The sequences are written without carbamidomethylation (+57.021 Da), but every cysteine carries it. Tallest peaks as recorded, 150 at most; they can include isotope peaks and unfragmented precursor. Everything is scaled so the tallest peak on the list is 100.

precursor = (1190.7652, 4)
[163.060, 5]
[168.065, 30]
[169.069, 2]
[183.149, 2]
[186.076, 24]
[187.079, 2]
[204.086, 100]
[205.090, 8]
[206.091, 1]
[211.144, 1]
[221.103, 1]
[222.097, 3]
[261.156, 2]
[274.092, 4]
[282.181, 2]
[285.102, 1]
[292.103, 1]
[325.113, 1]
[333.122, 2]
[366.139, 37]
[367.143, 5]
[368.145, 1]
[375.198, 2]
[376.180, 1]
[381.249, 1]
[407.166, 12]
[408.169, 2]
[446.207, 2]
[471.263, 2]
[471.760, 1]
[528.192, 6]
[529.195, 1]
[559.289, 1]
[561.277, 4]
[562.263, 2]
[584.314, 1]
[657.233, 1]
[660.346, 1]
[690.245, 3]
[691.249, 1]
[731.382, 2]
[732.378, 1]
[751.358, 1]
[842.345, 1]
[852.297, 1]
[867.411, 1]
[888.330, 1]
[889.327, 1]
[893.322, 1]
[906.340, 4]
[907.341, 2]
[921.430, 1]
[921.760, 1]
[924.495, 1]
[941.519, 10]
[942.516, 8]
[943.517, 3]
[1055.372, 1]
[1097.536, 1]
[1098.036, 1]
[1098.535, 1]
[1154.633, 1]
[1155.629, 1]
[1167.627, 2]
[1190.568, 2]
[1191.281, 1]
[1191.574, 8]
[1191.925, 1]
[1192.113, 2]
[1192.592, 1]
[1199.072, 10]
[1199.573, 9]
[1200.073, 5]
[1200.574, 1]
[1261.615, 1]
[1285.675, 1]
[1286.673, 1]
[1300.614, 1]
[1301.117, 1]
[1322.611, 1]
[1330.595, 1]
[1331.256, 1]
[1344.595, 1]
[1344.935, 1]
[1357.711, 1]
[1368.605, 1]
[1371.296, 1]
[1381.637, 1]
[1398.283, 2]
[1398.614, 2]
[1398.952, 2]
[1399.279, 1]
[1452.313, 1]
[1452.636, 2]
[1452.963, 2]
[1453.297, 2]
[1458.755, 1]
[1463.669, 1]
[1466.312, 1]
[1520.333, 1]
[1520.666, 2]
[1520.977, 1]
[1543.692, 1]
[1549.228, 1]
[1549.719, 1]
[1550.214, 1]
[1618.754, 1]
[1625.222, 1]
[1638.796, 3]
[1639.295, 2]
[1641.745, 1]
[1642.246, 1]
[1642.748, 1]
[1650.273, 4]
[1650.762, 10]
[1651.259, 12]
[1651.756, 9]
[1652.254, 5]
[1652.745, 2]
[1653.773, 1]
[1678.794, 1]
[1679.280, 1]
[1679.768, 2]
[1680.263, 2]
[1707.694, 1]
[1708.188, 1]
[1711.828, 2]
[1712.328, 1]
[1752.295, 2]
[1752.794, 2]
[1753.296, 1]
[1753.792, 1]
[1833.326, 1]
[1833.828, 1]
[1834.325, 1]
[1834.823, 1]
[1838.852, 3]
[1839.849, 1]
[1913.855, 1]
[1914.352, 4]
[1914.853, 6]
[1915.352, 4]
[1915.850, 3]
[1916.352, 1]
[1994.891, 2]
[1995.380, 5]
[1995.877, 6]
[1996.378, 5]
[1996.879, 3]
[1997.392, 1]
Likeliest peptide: M[Oxidation]HYDQSQPPYYNVTAMNVPIAVWNGGK plus an N-glycan near 1664 Da; its composition is open [0.90]
Neutral mass: 4759.032 Da
Annotated peaks: 168.065 -> oxonium HexNAc-2H2O; 169.069 -> oxonium HexNAc-2H2O M+1; 183.149 -> int(PI-28); 186.076 -> oxonium HexNAc-H2O; 187.079 -> oxonium HexNAc-H2O M+1; 204.086 -> oxonium HexNAc; 205.090 -> oxonium HexNAc M+1; 206.091 -> oxonium HexNAc M+2; 211.144 -> int(PI); 221.103 -> b2-64; 261.156 -> y3; 282.181 -> int(PIA); 285.102 -> b2; 366.139 -> oxonium HexHexNAc; 367.143 -> oxonium HexHexNAc M+1; 368.145 -> oxonium HexHexNAc M+2; 375.198 -> y4; 381.249 -> int(VPIA); 471.263 -> y9^2; 471.760 -> y9^2 M+1; 528.192 -> oxonium Hex2HexNAc; 529.195 -> oxonium Hex2HexNAc M+1; 561.277 -> y5; 660.346 -> y6; 731.382 -> y7; 842.345 -> b7-64; 888.330 -> b7-18; 889.327 -> b7-18 M+1; 906.340 -> b7; 907.341 -> b7 M+1; 924.495 -> y9-17; 941.519 -> y9; 942.516 -> y9 M+1; 943.517 -> y9 M+2; 1154.633 -> y11; 1155.629 -> y11 M+1; 1650.273 -> Y1^2; 1650.762 -> Y1^2 M+1; 1651.259 -> Y1^2 M+2; 1651.756 -> Y1^2 M+3; 1913.855 -> Y4^2; 1914.352 -> Y4^2 M+1; 1914.853 -> Y4^2 M+2; 1915.352 -> Y4^2 M+3; 1994.891 -> Y5^2; 1995.380 -> Y5^2 M+1; 1995.877 -> Y5^2 M+2; 1996.378 -> Y5^2 M+3

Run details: Protein digestion was performed with trypsin. Ions fragmented via HCD.